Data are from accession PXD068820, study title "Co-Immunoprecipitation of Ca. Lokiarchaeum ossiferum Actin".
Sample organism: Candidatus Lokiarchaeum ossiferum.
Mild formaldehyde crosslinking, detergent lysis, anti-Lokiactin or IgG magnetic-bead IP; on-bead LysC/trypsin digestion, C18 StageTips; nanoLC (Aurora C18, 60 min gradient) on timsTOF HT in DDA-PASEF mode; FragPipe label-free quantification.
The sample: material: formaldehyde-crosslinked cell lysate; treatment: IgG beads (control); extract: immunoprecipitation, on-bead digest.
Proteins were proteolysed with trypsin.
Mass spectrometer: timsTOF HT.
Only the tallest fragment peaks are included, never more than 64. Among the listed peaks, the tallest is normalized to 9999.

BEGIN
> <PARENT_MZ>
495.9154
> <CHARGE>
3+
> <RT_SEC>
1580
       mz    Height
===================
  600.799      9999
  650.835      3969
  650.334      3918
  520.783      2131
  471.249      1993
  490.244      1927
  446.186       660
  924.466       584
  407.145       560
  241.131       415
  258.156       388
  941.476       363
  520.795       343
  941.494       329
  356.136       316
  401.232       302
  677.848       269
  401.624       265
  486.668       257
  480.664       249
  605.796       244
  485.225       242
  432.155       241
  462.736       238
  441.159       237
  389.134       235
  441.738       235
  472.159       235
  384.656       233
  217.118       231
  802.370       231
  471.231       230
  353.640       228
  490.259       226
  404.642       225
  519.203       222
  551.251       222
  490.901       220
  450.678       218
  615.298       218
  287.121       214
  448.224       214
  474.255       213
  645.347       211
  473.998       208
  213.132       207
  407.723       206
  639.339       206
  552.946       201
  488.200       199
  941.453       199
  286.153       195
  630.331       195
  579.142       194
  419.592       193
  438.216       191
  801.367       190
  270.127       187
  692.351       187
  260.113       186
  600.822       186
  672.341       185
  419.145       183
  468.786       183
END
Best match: WVC[+57.0215]VPSNSRPQR (90%)
Modified residues: carbamidomethylation on C3; Mass error: -4.2 ppm; Taxon: Candidatus Lokiarchaeum; Precursor neutral mass: 1484.724 Da; Residues whose order the peaks leave open: P5-R12
Annotation: 600.799 -> y10 2+, 650.835 -> y11 2+ isotope, 650.334 -> y11 2+, 520.783 -> y9 2+, 471.249 -> y8 2+, 490.244 -> parent-NH3 3+, 446.186 -> b3, 924.466 -> y8-NH3, 941.494 -> y8, 462.736 -> y8-NH3 2+, 286.153 -> b2